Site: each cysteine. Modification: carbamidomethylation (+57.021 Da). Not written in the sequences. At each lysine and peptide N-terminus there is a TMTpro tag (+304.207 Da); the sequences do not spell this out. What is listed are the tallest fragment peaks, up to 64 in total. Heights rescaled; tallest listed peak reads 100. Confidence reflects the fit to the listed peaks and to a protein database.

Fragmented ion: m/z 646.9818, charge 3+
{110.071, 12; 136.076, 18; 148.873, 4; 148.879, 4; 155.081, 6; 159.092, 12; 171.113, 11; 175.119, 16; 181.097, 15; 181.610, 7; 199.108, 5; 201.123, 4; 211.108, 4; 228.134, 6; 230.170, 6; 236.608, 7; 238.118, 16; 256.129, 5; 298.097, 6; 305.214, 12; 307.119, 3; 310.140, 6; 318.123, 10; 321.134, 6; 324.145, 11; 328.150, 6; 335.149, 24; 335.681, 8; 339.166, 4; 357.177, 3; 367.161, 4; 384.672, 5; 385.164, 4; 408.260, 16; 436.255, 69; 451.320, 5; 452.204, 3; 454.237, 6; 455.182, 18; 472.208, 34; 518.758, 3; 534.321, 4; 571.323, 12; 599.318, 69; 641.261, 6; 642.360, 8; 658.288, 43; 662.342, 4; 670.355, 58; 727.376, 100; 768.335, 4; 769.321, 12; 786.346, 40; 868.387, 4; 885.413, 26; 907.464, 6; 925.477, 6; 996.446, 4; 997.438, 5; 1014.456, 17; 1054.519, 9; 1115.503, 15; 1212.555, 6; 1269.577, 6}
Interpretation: MYAGPTEVQWHCR
Estimated confidence: 0.99
Elemental formula: C79[13C]7H128N22[15N]2O23S2; Calculated mass: 1937.9201 Da; Error: +1.8 ppm; Matched intensity: 91%; Bond coverage: 12 of 12; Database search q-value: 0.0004; Source protein: Bifunctional 3'-phosphoadenosine 5'-phosphosulfate synthase 1 (PAPSS1, O43252); Position in protein: 496-508; Neutral mass: 1937.924 Da; Cleavage: one end was not made by the enzyme; Order taken from the database: none
What each peak is: 175.119 -> y1 +R, 335.149 -> y2 +C, 472.208 -> y3 +H, 236.608 -> y3^2, 658.288 -> y4 +W, 786.346 -> y5 +Q, 885.413 -> y6 +V, 1014.456 -> y7 +E, 1115.503 -> y8 +T, 1212.555 -> y9 +P, 1269.577 -> y10 +G, 436.255 -> b1 +M, 599.318 -> b2 +Y, 670.355 -> b3 +A, 727.376 -> b4 +G, 925.477 -> b6 +PT, 1054.519 -> b7 +E, 318.123 -> y2-NH3, 455.182 -> y3-NH3, 641.261 -> y4-NH3, 321.134 -> y4-NH3^2, 769.321 -> y5-NH3, 385.164 -> y5-NH3^2, 868.387 -> y6-NH3, 996.446 -> y7-H2O, 997.438 -> y7-NH3, 907.464 -> b6-H2O, 408.260 -> a1, 571.323 -> a2, 642.360 -> a3, 155.081 -> int GP, 171.113 -> int PT-CO, 181.097 -> int PT-H2O, 199.108 -> int PT, 228.134 -> int VQ, 238.118 -> int GPT-H2O, 256.129 -> int GPT, 298.097 -> int HC, 310.140 -> int PTE-H2O, 324.145 -> int WH, 328.150 -> int PTE, 339.166 -> int EVQ-H2O, 357.177 -> int EVQ, 452.204 -> int QWH, 110.071 -> immonium H, 136.076 -> immonium Y, 159.092 -> immonium W, 305.214 -> whole tag

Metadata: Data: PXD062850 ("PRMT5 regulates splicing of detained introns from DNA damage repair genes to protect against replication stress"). Species: Homo sapiens. Urea lysis, reduction and alkylation, chloroform-methanol precipitation, LysC/trypsin digestion, TMT labelling, basic pH reversed-phase fractionation (96 concatenated to 24, 12 analysed), LC-MS/MS on Orbitrap Eclipse. Experimental condition: material: Merkel cell carcinoma cells. enzyme=trypsin. Instrument used: Orbitrap Eclipse. Fragmentation used: HCD.